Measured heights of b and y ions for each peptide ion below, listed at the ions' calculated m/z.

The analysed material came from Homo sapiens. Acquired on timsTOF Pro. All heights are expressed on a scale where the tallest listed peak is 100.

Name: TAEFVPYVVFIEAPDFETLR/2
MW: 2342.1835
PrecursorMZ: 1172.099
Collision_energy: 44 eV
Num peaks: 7
302.1347 100 b3
449.2031 68 b4
548.2715 44 b5
877.4414 28 y7
907.4560 8 b8
1077.5211 23 y9
1337.6736 32 y11

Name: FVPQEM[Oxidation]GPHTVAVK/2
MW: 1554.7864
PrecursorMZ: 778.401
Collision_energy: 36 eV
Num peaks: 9
246.1812 100 y2
247.1441 85 b2
344.1969 47 b3
751.4461 49 y7
808.4676 61 y8
955.5030 48 y9
1084.5455 42 y10
1309.6569 8 y12
1310.6198 48 b12

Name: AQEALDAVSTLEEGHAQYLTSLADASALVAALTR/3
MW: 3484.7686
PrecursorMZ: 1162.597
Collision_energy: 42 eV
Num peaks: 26
276.1666 13 y2
389.2507 56 y3
460.2878 54 y4
513.2667 25 b5
531.3250 60 y5
628.2937 43 b6
630.3933 34 y6
699.3308 100 b7
743.4774 41 y7
786.9514 53 y16 2+
798.3992 40 b8
814.5145 62 y8
868.4831 70 y17 2+
885.4312 20 b9
901.5466 26 y9
957.4474 33 b18 2+
972.5837 17 y10
986.4789 59 b10
1013.9894 63 b19 2+
1064.5133 55 b20 2+
1087.6106 53 y11
1158.6477 22 y12
1164.5713 37 b22 2+
1257.6034 54 b24 2+
1271.7318 36 y13
1336.6379 45 b26 2+

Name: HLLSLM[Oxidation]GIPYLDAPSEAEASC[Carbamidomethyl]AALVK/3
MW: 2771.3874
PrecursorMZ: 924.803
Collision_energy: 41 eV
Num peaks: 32
251.1503 32 b2
356.1965 55 b6 2+
441.2493 68 b8 2+
451.2664 29 b4
474.7446 47 y9 2+
489.7757 55 b9 2+
510.2632 59 y10 2+
564.3504 34 b5
571.3074 37 b10 2+
627.8494 40 b11 2+
666.8268 100 y13 2+
685.3629 29 b12 2+
702.3454 56 y14 2+
711.3858 55 b6
720.8814 43 b13 2+
748.4022 29 y7
768.4073 43 b7
769.4078 36 b14 2+
816.4009 26 y16 2+
819.4393 52 y8
881.4913 68 b8
946.4589 42 y18 2+
948.4819 14 y9
977.4850 52 b18 2+
1019.5190 24 y10
1141.6074 34 b10
1148.5616 24 y11
1235.5936 23 y12
1332.6464 19 y13
1369.7184 35 b12
1403.6835 23 y14
1440.7555 48 b13